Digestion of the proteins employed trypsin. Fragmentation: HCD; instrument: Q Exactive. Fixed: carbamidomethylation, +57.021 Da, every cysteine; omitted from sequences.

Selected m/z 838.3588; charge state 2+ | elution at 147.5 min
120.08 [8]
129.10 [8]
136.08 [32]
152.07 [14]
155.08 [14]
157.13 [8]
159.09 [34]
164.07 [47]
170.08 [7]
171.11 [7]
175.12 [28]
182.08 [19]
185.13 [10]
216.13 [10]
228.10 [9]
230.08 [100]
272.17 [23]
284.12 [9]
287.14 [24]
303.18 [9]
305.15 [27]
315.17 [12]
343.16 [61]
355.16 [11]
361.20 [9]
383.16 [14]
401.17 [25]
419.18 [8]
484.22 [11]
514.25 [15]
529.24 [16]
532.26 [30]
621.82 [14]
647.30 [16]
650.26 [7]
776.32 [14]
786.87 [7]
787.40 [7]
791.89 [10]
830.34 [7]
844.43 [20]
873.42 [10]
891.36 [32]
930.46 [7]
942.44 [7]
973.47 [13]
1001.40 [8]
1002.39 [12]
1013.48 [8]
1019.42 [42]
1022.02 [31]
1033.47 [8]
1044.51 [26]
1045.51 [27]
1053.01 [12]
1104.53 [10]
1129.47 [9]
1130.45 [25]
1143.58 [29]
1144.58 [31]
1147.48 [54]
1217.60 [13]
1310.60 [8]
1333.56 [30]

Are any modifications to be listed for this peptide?
No, none.

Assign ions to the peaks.
159.09 → immonium W
175.12 → y1
230.08 → b2
315.17 → a3
343.16 → b3
361.20 → y2
514.25 → y4-H2O
529.24 → b4
532.26 → y4
647.30 → y5
891.36 → y7
1001.40 → y8-H2O
1002.39 → y8-NH3
1019.42 → y8
1129.47 → y9-H2O
1130.45 → y9-NH3
1147.48 → y9
1333.56 → y10

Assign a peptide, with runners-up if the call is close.
DNLWQQDEDGNWR
Posterior probability: 99%
Likely also present: DTTTIVAEGNEAAVGAR, charge 2, m/z 837.92; its peaks: y3 303.18, y8 787.40, y9 844.43, y10 973.47, y11 1044.51, y12 1143.58